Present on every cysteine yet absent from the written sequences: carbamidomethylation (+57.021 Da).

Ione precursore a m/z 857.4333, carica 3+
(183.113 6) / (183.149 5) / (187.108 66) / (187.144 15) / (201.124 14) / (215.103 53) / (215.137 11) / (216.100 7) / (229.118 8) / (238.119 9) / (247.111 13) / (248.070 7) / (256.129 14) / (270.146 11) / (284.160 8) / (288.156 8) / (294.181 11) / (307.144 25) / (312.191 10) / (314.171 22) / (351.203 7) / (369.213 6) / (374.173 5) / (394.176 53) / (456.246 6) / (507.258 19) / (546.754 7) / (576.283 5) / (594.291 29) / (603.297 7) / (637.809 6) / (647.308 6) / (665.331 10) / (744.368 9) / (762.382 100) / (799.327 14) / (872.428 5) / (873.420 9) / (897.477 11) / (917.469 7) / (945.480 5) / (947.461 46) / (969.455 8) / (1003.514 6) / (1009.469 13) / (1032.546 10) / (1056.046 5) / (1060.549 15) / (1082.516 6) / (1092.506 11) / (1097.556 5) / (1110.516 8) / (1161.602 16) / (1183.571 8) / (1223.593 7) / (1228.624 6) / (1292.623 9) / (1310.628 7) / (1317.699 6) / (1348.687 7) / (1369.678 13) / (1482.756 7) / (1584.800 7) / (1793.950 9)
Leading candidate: not identified
Measured neutral mass: 2569.278 Da

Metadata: Digest: trypsin. Run on Q Exactive, fragmented with HCD.